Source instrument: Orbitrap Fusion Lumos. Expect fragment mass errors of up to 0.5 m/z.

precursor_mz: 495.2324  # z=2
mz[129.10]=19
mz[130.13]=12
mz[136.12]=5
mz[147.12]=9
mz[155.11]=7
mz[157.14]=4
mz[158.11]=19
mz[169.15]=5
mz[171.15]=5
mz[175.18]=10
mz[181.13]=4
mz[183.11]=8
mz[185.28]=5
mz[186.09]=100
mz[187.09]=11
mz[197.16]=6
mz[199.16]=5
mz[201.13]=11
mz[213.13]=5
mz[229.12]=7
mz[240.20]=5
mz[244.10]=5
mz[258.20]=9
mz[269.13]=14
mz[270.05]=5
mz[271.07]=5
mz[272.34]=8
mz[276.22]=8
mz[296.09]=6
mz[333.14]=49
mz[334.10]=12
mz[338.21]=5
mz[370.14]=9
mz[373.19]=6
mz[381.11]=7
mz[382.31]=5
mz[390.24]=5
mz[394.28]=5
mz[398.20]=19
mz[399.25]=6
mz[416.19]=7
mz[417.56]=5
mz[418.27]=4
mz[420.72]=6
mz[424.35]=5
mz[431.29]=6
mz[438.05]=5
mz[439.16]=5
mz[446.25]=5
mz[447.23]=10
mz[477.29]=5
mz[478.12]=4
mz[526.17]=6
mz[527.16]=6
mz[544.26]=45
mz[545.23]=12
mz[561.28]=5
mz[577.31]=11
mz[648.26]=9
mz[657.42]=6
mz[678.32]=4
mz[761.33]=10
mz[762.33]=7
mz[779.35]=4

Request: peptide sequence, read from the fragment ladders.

Charge 2+ and m/z 495.2324 put the neutral mass of the precursor at 988.450 Da.

From the C-terminus, the y series, with water plus one proton (19.018) as its origin:
y1 147.12: +128.10 = K/Q
y? 390.24: +243.12 = maybe D + K/Q, or E + N, or G + W, or R + S; order not shown
y? 447.23: +56.99 = G
y? 544.26: +97.03 = P
y? 657.42: +113.16 = L/I
Final y -> MH+: 332.04 = an unresolved gap

b fragments, read from the N-terminus, starting with one proton (1.007):
b? 333.14: +332.13 = an unresolved gap
b? 446.25: +113.11 = L/I

These singly charged ions give only part of the sequence: [332.13]LPG[243.12](K/Q). Each L may be isoleucine.

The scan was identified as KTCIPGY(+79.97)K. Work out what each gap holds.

KTC weighs 332.152, for the gap of 332.13.
Y(+79.97) weighs 243.030, for the gap of 243.12.
Calculated mass 988.445 Da; observed 988.450 Da.

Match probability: 99%
Peak identities: y1-H2O 129.10, y1 147.12, b2-NH3 213.13, b3 333.14, y2-NH3 373.19, y2 390.24, b4 446.25, y3 447.23, y4-NH3 527.16, y4 544.26, y4 iso1 545.23, y5 657.42